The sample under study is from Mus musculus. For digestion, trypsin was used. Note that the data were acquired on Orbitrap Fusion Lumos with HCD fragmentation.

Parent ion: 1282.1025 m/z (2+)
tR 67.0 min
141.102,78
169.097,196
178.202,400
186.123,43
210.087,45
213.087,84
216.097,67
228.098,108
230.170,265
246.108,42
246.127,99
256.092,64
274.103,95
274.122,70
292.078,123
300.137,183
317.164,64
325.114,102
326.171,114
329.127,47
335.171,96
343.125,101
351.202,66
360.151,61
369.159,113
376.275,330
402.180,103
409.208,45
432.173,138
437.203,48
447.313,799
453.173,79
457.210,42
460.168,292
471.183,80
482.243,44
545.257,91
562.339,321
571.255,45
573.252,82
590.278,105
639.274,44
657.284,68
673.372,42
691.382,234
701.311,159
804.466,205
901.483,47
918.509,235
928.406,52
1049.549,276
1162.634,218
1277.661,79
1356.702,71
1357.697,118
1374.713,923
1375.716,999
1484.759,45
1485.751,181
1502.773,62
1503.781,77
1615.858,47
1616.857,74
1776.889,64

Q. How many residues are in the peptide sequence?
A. 21 amino acid residues.

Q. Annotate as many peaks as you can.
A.
376.275 → y1 +K[+229.1629]
447.313 → y2 +A
562.339 → y3 +D
691.382 → y4 +E
804.466 → y5 +L
918.509 → y6 +N
1049.549 → y7 +M
1162.634 → y8 +I
1277.661 → y9 +D
1374.713 → y10 +P
1502.773 → y11 +Q
1615.858 → y12 +L
274.103 → b3 +DGT
657.284 → b7
673.372 → y4-H2O
901.483 → y6-NH3
1356.702 → y10-H2O
1357.697 → y10-NH3
1484.759 → y11-H2O
1485.751 → y11-NH3
256.092 → b3-H2O
343.125 → b4-H2O
471.183 → b5-H2O
639.274 → b7-H2O
246.108 → a3
141.102 → internal-PA-CO
169.097 → internal-PA
213.087 → internal-PD
216.097 → internal-SQ
246.127 → internal-C[+57.0215]L-CO
274.122 → internal-C[+57.0215]L
292.078 → internal-MC[+57.0215]
300.137 → internal-PAM
326.171 → internal-PDI
402.180 → internal-C[+57.0215]LQ
457.210 → internal-PDIM
460.168 → internal-PAMC[+57.0215]
571.255 → internal-PDIMN
573.252 → internal-PAMC[+57.0215]L
701.311 → internal-PAMC[+57.0215]LQ
230.170 → cleaved tag
1375.716 → y10 isotope
1503.781 → y11 isotope
1616.857 → y12 isotope

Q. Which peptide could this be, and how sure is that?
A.
1. DGTSQPAMC[+57.0215]LQPDIMNLEDAK[+229.1629] | firm, 99%

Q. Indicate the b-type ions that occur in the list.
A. b3 and b7.